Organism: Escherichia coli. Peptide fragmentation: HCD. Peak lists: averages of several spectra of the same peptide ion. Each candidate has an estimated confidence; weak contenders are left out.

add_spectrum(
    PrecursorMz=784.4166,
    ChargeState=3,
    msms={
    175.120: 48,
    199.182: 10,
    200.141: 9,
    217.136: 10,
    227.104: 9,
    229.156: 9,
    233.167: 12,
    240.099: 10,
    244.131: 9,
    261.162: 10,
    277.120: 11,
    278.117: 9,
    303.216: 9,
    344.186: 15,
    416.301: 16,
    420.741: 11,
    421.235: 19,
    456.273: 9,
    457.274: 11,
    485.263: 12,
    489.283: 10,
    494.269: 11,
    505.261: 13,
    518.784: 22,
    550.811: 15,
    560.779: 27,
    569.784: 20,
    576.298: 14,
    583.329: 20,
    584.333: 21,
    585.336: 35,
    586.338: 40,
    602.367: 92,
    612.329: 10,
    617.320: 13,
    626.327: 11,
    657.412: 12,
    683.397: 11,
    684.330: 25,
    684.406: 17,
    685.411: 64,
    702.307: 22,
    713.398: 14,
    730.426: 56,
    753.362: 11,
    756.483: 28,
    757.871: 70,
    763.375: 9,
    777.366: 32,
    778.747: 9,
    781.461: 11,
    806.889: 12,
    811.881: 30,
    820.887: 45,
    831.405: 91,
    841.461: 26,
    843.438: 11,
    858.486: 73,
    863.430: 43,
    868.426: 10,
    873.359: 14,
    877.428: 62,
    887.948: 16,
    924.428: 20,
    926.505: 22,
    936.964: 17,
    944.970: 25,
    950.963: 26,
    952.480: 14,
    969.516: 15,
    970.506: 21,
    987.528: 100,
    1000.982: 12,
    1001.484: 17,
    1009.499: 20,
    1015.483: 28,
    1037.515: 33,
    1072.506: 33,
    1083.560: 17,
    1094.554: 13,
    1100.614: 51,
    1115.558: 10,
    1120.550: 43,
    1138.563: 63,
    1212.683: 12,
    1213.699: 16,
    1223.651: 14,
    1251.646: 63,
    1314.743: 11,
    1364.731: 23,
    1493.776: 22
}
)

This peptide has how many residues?
Peptide length = 19 residues.

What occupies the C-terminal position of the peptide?
R, arginine.

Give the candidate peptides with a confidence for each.
YNDLRDFLTLLEQQGELKR
ID confidence: 0.99
Close rivals: none

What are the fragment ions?
y8 (987.528) | y5 (602.367) | y7 (858.486) | b10 (1251.646) | b9 (1138.563) | y6 (730.426) | y9 (1100.614) | y1 (175.120) | b9-H2O (1120.550) | y5-NH3 (585.336) | b8 (1037.515) | b6 (777.366) | b9-H2O²⁺ (560.779) | y7-NH3 (841.461) | b11 (1364.731) | b12 (1493.776) | y8-NH3 (970.506) | b7 (924.428) | b9²⁺ (569.784) | y7-NH3²⁺ (421.235) | y3 (416.301) | y10 (1213.699) | y8-H2O (969.516) | y9²⁺ (550.811) | y6-NH3 (713.398) | a10 (1223.651) | b10-H2O²⁺ (617.320) | y8-H2O²⁺ (485.263) | internal FL-CO (233.167) | internal TLLE (457.274) | y7-H2O²⁺ (420.741) | y8²⁺ (494.269) | y11 (1314.743) | b10²⁺ (626.327) | internal FL (261.162) | precursor-NH3³⁺ (778.747) | y3-NH3²⁺ (200.141) | y2 (303.216) | b2 (278.117)

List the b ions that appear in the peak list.
b2, b6, b7, b8, b9, b10, b11 and b12.

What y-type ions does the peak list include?
y1, y2, y3, y5, y6, y7, y8, y9, y10 and y11.

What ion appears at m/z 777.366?
The signal at m/z 777.366 corresponds to b6, namely the first 6 residues (YNDLRD), charge 1+.